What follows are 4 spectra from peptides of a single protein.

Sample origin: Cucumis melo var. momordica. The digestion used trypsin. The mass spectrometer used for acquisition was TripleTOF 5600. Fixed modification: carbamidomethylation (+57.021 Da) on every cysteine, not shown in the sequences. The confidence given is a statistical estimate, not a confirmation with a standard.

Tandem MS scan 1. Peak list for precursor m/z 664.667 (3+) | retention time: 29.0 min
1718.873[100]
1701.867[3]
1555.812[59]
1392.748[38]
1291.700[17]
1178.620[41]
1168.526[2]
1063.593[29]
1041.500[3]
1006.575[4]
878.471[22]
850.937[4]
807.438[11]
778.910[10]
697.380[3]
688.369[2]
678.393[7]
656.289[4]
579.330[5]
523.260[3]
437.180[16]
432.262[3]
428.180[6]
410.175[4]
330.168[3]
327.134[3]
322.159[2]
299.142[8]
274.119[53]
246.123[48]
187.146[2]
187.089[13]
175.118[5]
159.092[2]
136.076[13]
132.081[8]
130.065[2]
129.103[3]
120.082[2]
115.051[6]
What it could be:
- SWYYTIDGKAEVFKER	near certain
Annotation: y14 = 1718.873; y13 = 1555.812; b2 = 274.119; a2 = 246.123; y10 = 1178.620; y12 = 1392.748; y9 = 1063.593; y7 = 878.471; y11 = 1291.700; b3 = 437.180; imm. Y = 136.076; y6 = 807.438; int. YY-CO = 299.142; y5 = 678.393; int. YYT = 428.180; y4 = 579.330; y1 = 175.118; y8 = 1006.575; y14-H2O²⁺ = 850.937; y14-NH3 = 1701.867; int. YY = 327.134; int. TID = 330.168; y3 = 432.262; y12-NH3²⁺ = 688.369; b10-NH3 = 1168.526; imm. W = 159.092; imm. F = 120.082

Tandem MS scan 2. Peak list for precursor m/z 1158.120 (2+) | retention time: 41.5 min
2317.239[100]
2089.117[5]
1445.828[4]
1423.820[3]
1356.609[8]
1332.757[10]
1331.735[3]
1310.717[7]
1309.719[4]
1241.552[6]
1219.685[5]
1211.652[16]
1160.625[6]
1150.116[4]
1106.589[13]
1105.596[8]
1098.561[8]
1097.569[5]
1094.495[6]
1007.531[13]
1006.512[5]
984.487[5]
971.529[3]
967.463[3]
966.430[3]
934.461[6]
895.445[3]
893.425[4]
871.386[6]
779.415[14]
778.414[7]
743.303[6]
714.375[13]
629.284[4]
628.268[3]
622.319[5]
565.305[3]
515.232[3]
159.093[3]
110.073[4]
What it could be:
- VEFHDDKLLIVLDGVGGDVFK	near certain
Annotation: y11 = 1105.596; y8 = 778.414; b7 = 871.386; b6 = 743.303; b8 = 984.487; b9 = 1097.569; y10 = 1006.512; y6 = 622.319; imm. H = 110.073; y9 = 893.425; b11 = 1309.719; y13 = 1331.735; y5 = 565.305; b5 = 628.268; b8-NH3 = 967.463

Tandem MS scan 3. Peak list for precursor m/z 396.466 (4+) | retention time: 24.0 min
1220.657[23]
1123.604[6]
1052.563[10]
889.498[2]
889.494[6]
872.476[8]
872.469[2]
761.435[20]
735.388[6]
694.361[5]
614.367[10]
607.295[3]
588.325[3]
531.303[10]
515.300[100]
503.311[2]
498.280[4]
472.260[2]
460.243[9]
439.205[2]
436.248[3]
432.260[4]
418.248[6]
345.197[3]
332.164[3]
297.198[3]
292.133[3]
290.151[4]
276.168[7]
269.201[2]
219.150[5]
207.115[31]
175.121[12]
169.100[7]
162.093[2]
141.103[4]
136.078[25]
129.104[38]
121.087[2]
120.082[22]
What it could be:
- SFKPAYQFVPKDR	near certain
Annotation: y4 = 515.300; a2 = 207.115; imm. Y = 136.078; y10 = 1220.657; imm. F = 120.082; y6 = 761.435; y1 = 175.121; y8 = 1052.563; b5 = 531.303; y5 = 614.367; int. PA = 169.100; y7 = 889.494; y3 = 418.248; y9 = 1123.604; b6 = 694.361; y2 = 290.151; int. PA-CO = 141.103; y4-NH3 = 498.280; int. PAYQF = 607.295; y7-H2O²⁺ = 436.248; int. YQ = 292.133; int. PAY = 332.164; b3-H2O = 345.197; int. KPA = 297.198; imm. F M+1 = 121.087; int. YQF = 439.205; int. QFVP = 472.260; y7-NH3 = 872.469

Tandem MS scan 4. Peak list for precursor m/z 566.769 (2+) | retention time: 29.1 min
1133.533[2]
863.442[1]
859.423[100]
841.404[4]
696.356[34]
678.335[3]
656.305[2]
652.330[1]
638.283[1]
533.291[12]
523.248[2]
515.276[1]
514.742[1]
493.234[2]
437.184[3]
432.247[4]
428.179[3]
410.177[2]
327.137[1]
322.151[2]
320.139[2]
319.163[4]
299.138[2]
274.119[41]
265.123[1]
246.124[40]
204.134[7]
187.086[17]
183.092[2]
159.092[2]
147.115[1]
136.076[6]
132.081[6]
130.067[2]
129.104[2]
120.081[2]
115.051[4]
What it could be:
- SWYYTIDGK	near certain
Annotation: y7 = 859.423; b2 = 274.119; a2 = 246.124; y6 = 696.356; y5 = 533.291; y2 = 204.134; imm. Y = 136.076; y3 = 319.163; y7-H2O = 841.404; y4 = 432.247; b3 = 437.184; int. YYT = 428.179; imm. W = 159.092; y1-H2O = 129.104; int. YY-CO = 299.138; int. YTID = 493.234; y8²⁺ = 523.248; int. YY = 327.137; y8-NH3²⁺ = 514.742; y5-H2O = 515.276; y1 = 147.115

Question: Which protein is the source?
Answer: MLP-like protein 28 (E5676_scaffold118G00260, A0A5D3CBV6).

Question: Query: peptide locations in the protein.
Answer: SWYYTIDGK (59-67), SWYYTIDGKAEVFKER (59-74), VEFHDDKLLIVLDGVGGDVFK (75-95), SFKPAYQFVPKDR (99-111).

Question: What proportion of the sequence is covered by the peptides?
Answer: 33% of the sequence (50 out of 151 residues).